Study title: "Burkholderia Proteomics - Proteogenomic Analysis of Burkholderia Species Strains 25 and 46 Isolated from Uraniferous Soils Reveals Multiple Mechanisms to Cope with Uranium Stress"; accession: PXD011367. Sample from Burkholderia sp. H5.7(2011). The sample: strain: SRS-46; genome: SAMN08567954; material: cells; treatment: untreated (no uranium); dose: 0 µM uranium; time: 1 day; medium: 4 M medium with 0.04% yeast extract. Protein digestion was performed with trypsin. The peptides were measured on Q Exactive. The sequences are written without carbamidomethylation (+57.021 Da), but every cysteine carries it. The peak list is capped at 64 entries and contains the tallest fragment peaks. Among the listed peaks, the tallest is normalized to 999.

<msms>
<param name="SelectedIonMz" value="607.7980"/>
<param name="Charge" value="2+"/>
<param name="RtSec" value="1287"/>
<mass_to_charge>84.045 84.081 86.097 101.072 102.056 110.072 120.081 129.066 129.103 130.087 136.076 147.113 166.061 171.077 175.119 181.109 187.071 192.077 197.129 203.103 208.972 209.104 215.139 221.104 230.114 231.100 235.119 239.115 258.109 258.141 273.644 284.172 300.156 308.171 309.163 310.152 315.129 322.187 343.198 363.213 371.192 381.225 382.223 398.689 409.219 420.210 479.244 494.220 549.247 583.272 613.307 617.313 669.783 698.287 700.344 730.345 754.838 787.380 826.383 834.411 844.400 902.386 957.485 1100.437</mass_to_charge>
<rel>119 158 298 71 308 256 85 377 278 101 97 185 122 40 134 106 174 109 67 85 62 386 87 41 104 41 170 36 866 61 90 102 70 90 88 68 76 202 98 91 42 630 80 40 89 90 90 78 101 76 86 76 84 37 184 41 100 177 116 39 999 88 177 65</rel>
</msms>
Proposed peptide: AGEIGSSTMPHK 99%
Modifications: none
Theoretical neutral mass: 1213.5761 Da
Bonds covered: 8 of 11
Observed mass: 1213.581 Da
Peak labels:
y1: 147.113
y2: 284.172
y3: 381.225
y6: 700.344
y7: 787.380
y8: 844.400
y9: 957.485
y9++: 479.244
b2: 129.066
b3: 258.109
b4: 371.192
y1-H2O: 129.103
y1-NH3: 130.087
y3-H2O: 363.213
y8-H2O: 826.383
a2: 101.072
a3: 230.114
a4: 343.198
internal GE: 187.071
internal PH: 235.119
internal GEI: 300.156
imm(E-H2O): 84.045
imm(K-NH3): 84.081
imm(L/I): 86.097
imm(E): 102.056
imm(H): 110.072